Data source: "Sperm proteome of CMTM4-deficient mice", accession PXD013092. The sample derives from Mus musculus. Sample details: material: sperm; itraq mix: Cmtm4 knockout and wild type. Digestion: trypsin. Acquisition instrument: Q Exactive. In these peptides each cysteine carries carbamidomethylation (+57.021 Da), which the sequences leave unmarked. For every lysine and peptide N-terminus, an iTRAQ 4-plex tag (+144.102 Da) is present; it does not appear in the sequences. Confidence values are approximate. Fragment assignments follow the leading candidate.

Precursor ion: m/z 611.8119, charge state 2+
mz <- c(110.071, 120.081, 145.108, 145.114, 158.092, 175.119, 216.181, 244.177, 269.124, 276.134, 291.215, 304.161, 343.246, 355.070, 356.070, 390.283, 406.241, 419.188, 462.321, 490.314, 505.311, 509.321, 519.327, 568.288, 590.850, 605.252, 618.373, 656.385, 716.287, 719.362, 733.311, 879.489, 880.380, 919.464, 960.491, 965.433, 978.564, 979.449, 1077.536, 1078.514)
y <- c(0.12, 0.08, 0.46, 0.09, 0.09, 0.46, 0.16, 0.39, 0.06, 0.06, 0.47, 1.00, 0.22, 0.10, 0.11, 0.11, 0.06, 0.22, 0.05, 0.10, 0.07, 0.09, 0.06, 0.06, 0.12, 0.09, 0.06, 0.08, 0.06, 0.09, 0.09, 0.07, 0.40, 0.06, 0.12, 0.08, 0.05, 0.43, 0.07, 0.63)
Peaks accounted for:
* 175.12 = y1 +R
* 304.16 = y2 +E
* 419.19 = y3 +D
* 605.25 = y5 +AD
* 733.31 = y6 +Q
* 880.38 = y7 +F
* 979.45 = y8 +V
* 244.18 = b1 +V
* 343.25 = b2 +V
* 490.31 = b3 +F
* 618.37 = b4 +Q
* 919.46 = b7 +ADD
* 158.09 = y1-NH3
* 716.29 = y6-NH3
* 216.18 = a1
* 462.32 = a3
* 276.13 = FQ internal
* 120.08 = imm. F
* 145.11 = whole tag
Top candidate: VVFQADDER
Confidence: 0.99
Alternatives: nothing close
Calculated mass: 1221.6112 Da
Error: -1.6 ppm
Bond coverage: 7 of 8
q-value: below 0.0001
Source protein: Unconventional myosin-Vb (Myo5b, P21271)
Organism: Mus musculus
Residues the ladder does not order: A5-D6